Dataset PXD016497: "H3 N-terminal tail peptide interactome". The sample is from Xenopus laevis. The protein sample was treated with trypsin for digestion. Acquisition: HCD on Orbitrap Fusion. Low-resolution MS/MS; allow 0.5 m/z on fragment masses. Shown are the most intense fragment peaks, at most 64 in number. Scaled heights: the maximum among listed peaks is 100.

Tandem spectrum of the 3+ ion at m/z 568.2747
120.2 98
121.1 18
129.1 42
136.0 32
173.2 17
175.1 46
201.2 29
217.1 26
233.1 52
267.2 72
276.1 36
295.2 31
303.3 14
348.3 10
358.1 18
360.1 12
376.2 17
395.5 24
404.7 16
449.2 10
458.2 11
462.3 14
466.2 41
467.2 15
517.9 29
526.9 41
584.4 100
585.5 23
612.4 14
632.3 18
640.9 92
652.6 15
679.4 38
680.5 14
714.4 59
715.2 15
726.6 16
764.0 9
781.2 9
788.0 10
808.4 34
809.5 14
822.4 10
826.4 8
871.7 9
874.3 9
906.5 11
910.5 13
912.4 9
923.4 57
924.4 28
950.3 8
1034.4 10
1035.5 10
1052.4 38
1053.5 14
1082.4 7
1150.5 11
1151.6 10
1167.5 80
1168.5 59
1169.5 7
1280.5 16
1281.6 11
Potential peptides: {"GAFFLDEDENVYKR": "99%"}
Mass error: +1.4 ppm
Explained intensity: 66%
Bond coverage: 11 of 13
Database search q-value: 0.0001
Taxon: Xenopus laevis
Neutral mass: 1701.802 Da
Stretches of unproven order: G1-A2, N10-V11
Assigned peaks: 175.1 y1 +R; 303.3 y2 +K; 466.2 y3 +Y; 679.4 y5 +NV; 808.4 y6 +E; 404.7 y6(2+); 923.4 y7 +D; 462.3 y7(2+); 1052.4 y8 +E; 526.9 y8(2+); 1167.5 y9 +D; 584.4 y9(2+); 1280.5 y10 +L; 640.9 y10(2+); 714.4 y11(2+) +F; 788.0 y12(2+) +F; 129.1 b2 +GA; 276.1 b3 +F; 449.2 y3-NH3; 1034.4 y8-H2O; 517.9 y8-H2O(2+); 120.2 imm F; 136.0 imm Y; 467.2 y3+i; 680.5 y5+i; 809.5 y6+i; 924.4 y7+i; 1053.5 y8+i; 1168.5 y9+i; 1281.6 y10+i